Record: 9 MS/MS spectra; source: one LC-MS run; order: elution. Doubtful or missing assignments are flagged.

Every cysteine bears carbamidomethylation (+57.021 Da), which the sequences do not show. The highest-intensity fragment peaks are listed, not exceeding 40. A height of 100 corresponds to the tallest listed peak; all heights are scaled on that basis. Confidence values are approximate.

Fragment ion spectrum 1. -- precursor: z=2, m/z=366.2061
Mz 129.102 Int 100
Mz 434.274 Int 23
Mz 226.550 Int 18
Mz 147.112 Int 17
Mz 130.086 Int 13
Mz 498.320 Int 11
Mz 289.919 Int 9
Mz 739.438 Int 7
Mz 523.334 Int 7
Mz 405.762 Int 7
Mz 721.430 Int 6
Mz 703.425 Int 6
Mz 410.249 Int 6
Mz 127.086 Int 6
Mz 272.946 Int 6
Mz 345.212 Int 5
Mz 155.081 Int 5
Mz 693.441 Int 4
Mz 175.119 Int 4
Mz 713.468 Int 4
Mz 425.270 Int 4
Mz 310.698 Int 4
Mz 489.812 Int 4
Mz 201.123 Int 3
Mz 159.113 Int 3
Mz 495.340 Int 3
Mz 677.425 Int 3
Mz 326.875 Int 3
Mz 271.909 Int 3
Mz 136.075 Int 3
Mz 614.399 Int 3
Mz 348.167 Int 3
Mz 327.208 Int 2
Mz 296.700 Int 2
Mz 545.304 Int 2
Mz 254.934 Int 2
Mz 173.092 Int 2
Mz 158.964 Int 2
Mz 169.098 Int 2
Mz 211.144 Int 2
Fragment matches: -
Proposed sequence: no confident match

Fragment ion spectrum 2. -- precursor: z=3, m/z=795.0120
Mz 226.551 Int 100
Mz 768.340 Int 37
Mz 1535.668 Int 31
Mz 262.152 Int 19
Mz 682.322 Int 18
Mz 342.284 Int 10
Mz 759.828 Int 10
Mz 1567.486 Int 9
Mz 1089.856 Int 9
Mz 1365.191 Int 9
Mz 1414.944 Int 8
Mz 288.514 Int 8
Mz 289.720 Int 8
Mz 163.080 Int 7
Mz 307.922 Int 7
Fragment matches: {"262.152": "y2", "759.828": "y14-NH3++", "768.340": "y14++", "1535.668": "y14"}
Proposed sequence: ASSEADTSVPMETEDDKAAADSR (60%)

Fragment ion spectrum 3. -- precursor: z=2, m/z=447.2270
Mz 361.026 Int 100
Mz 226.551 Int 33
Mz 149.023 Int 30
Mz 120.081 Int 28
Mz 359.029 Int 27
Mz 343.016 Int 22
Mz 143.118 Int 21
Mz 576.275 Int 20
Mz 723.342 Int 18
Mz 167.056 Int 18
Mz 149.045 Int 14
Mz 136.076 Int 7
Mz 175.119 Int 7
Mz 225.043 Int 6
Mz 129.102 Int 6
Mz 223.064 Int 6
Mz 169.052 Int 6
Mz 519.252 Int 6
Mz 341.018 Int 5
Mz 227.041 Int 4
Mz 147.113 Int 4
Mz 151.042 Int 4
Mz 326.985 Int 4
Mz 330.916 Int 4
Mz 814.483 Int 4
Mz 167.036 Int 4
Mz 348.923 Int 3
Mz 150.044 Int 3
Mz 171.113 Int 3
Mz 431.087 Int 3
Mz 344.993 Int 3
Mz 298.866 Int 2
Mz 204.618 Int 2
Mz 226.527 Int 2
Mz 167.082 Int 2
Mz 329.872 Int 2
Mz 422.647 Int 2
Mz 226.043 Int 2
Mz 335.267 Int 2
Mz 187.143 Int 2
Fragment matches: {"120.081": "immonium F", "143.118": "a2", "171.113": "b2", "175.119": "y1", "519.252": "y5", "576.275": "y6", "723.342": "y7"}
Proposed sequence: GIFGGEASR (80%)

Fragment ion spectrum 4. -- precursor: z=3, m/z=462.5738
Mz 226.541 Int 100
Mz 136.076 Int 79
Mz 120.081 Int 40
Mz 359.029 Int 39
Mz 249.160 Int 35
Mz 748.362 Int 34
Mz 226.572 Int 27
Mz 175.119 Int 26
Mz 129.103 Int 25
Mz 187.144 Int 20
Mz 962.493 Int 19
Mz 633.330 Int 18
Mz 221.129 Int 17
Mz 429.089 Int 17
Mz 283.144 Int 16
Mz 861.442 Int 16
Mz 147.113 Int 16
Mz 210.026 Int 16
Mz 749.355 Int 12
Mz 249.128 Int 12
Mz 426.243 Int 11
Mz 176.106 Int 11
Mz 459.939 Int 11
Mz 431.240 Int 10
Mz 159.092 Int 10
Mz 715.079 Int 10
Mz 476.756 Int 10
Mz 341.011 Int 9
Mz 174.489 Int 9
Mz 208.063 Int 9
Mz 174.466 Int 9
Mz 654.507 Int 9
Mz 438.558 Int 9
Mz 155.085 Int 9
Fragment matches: {"120.081": "immonium F", "136.076": "immonium Y", "175.119": "y1", "249.160": "a2", "633.330": "y5", "748.362": "y6", "861.442": "y7", "962.493": "y8"}
Proposed sequence: LYFTIDENSKR (90%)
Elemental formula: C62H96N16O20

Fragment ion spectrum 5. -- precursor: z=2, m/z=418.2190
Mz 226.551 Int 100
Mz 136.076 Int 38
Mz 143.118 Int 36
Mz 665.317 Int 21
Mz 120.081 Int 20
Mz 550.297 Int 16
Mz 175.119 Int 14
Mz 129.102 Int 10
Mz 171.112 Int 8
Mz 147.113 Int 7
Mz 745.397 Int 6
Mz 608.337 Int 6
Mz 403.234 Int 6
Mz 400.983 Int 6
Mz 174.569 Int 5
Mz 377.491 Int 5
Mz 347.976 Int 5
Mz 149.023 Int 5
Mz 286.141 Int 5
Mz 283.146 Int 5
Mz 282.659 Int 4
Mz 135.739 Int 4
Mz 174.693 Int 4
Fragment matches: {"120.081": "immonium F", "143.118": "a2", "171.112": "b2", "175.119": "y1", "286.141": "b3", "403.234": "y3", "550.297": "y4", "665.317": "y5"}
Proposed sequence: GLDFIDR (65%)

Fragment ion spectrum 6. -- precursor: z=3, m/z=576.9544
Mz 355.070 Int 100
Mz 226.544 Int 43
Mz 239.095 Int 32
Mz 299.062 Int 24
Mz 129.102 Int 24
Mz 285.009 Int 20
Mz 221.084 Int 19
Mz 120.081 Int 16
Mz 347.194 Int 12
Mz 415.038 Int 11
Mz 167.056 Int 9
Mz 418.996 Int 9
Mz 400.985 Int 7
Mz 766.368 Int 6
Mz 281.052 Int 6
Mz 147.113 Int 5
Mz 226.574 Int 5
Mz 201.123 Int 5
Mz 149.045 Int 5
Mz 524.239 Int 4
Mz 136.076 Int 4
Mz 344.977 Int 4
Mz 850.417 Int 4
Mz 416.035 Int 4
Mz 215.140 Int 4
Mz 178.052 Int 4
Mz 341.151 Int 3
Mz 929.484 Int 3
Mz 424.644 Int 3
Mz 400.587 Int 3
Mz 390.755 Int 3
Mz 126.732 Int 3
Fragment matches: -
Proposed sequence: unknown

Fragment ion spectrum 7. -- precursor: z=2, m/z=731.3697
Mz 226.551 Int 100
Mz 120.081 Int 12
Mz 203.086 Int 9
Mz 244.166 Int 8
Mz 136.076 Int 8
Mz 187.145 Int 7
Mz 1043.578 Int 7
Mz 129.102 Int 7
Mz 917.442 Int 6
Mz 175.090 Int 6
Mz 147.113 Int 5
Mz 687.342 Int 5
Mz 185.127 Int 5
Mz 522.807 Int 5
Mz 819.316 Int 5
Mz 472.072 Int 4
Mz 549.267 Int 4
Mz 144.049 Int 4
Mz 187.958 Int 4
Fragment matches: -
Proposed sequence: unassigned

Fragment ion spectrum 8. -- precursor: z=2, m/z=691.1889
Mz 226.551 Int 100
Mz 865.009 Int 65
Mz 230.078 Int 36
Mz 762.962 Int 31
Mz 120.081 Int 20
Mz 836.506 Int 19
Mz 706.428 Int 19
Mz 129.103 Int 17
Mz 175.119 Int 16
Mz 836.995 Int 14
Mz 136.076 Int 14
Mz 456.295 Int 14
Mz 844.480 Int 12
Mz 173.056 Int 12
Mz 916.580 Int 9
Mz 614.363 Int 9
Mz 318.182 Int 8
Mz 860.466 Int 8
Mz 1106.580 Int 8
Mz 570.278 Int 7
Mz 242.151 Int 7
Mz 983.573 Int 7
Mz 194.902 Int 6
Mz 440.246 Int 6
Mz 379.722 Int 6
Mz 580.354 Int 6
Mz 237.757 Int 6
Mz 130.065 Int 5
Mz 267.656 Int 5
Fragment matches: -
Proposed sequence: not identified

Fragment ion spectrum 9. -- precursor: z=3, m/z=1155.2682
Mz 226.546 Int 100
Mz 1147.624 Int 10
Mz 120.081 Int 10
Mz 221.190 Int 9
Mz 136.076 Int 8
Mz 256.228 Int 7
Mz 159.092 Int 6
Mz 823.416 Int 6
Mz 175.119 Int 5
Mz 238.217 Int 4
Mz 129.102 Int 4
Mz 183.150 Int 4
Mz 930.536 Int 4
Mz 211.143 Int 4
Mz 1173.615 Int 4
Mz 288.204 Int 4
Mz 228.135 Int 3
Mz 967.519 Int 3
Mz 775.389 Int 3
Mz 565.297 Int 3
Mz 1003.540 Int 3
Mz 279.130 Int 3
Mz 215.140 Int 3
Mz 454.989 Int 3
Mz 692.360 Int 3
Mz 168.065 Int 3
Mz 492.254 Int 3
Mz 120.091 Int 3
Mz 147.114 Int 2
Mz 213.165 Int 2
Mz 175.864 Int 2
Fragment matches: -
Proposed sequence: unassigned

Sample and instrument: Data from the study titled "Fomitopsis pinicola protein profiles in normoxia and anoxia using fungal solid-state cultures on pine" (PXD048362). The specimen is from Fomitopsis pinicola. The protein sample was treated with trypsin for digestion. Data were collected on Orbitrap Exploris 480.